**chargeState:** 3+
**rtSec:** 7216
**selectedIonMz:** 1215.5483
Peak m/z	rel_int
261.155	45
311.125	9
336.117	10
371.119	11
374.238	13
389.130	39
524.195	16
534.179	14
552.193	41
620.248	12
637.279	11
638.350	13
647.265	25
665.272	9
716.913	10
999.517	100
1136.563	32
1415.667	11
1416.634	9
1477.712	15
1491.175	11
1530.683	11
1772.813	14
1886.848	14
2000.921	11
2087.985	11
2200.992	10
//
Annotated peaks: 261.155 [y(2) +NK], 374.238 [y(3) +I], 638.350 [y(5) +TY], 999.517 [y(8) +PTY], 1136.563 [y(9) +H], 1886.848 [y(15)], 2200.992 [y(18) +NSL], 389.130 [b(4)], 552.193 [b(5) +Y], 665.272 [b(6) +I], 371.119 [b(4)-H2O], 534.179 [b(5)-H2O], 647.265 [b(6)-H2O], 524.195 [a(5)], 637.279 [a(6)], 336.117 [internal-GDY]
Candidate sequences: {"SEGDYITFTDTDVNSLDEIDMFHPTYTYINK": "90%"}
PTMs: none; Elemental formula: C162H234N36O58S; Precursor error: +1.2 ppm; Bonds covered: 10 of 30; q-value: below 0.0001; Protein: Nicotinate phosphoribosyltransferase (IGS65_005590, A0AAX1K0Z5); Species: Streptococcus mutans; Observed mass: 3643.623 Da

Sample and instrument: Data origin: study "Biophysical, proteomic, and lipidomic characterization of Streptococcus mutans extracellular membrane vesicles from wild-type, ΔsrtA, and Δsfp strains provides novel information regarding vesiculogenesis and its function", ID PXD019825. The sample was taken from Streptococcus mutans serotype C. The sample: material: cytoplasmic membrane; medium: Terleckyj defined medium; genotype: sfp deletion. Digest: trypsin. Data were collected on Q Exactive HF.